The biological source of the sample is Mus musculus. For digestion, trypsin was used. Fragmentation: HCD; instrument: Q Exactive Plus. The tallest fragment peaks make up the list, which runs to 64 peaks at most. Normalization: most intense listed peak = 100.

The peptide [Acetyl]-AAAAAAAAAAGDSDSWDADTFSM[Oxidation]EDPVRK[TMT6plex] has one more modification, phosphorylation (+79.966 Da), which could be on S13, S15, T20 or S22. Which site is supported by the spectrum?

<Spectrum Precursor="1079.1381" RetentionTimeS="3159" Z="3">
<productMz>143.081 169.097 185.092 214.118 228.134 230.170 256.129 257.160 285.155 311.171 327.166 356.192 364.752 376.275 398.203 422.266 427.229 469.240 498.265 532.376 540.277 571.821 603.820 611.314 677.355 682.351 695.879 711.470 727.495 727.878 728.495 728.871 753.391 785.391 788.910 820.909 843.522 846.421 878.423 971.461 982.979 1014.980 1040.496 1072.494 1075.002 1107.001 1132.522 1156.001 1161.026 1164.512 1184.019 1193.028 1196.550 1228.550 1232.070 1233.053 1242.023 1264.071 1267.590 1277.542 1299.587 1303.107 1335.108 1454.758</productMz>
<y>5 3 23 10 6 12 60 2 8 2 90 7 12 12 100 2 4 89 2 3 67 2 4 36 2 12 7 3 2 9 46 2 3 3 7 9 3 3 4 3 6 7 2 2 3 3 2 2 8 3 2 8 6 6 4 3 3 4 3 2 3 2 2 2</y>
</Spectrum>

Take y15^2+ at 1014.980 and y16^2+ at 1072.494: this evidence fits S13 and not S15. Supporting ion data: y10^2+ at 727.878, y12^2+ at 820.909 and y15^2+ at 1014.980. Fit: S13, not T20. Putting the modification on S13 matches y10^2+ at 727.878, y12^2+ at 820.909 and y15^2+ at 1014.980; putting it on S22 does not. The modification resides on S13; written in full, [Acetyl]-AAAAAAAAAAGDS[Phospho]DSWDADTFSM[Oxidation]EDPVRK[TMT6plex].

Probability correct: 0.99
Assignments: 143.081 (int AA) | 185.092 (b2) | 214.118 (int AAA) | 228.134 (a3) | 230.170 (whole tag) | 256.129 (b3) | 285.155 (int AAAA) | 327.166 (b4) | 364.752 (y4^2+) | 376.275 (y1) | 398.203 (b5) | 422.266 (y5^2+) | 469.240 (b6) | 532.376 (y2) | 540.277 (b7) | 571.821 (y8-CH4SO^2+) | 603.820 (y8^2+) | 611.314 (b8) | 677.355 (y9^2+) | 682.351 (b9) | 695.879 (y10-CH4SO^2+) | 711.470 (y4-NH3) | 727.878 (y10^2+) | 728.495 (y4) | 753.391 (b10) | 785.391 (y11^2+) | 788.910 (y12-CH4SO^2+) | 820.909 (y12^2+) | 843.522 (y5) | 846.421 (y13-CH4SO^2+) | 878.423 (y13^2+) | 971.461 (y14^2+) | 982.979 (y15-CH4SO^2+) | 1014.980 (y15^2+) | 1040.496 (y16-CH4SO^2+) | 1072.494 (y16^2+) | 1107.001 (y17-H3PO4^2+) | 1156.001 (y17^2+) | 1164.512 (y18-H3PO4^2+) | 1193.028 (y19-H3PO4^2+) | 1228.550 (y20-H3PO4^2+) | 1242.023 (y19^2+) | 1264.071 (y21-H3PO4^2+) | 1277.542 (y20^2+) | 1299.587 (y22-H3PO4^2+) | 1335.108 (y23-H3PO4^2+) | 1454.758 (y10)